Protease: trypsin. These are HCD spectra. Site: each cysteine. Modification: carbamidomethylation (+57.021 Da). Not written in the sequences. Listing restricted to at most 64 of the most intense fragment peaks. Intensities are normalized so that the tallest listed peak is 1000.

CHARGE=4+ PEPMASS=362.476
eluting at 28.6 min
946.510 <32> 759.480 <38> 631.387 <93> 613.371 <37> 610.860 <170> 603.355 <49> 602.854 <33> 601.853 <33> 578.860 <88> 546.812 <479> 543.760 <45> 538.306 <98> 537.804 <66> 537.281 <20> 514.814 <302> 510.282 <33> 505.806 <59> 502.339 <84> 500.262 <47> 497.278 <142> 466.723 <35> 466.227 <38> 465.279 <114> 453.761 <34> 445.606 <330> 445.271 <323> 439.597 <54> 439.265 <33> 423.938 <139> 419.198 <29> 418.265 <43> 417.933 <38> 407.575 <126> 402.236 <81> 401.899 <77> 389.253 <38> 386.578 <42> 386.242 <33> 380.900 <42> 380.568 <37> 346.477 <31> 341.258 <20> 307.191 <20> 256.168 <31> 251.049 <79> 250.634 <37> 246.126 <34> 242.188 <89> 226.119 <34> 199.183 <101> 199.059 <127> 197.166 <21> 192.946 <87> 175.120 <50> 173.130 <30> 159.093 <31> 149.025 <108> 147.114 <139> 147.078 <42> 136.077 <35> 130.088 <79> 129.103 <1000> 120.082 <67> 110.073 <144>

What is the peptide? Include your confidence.
ILKVSM(+15.99)KELNKK [0.99]

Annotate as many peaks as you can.
y1 +K at 147.114, y3 +NK at 389.253, y4 +L at 502.339, y5 +E at 631.387, y6 +K at 759.480, y7^2 +M(+15.99) at 453.761, y8^2 +S at 497.278, y9^2 +V at 546.812, y10^2 +K at 610.860, y10^3 at 407.575, y11^3 +L at 445.271, y1-H2O at 129.103, y1-NH3 at 130.088, y5-H2O at 613.371, y5-H2O^2 at 307.191, y8-CH4SO^2 at 465.279, y9-CH4SO^2 at 514.814, y9-H2O^2 at 537.804, y10-CH4SO^2 at 578.860, y10-H2O^2 at 601.853, a2 at 199.183, parent-CH4SO^4 at 346.477, LKV internal at 341.258, y11^3 iso1 at 445.606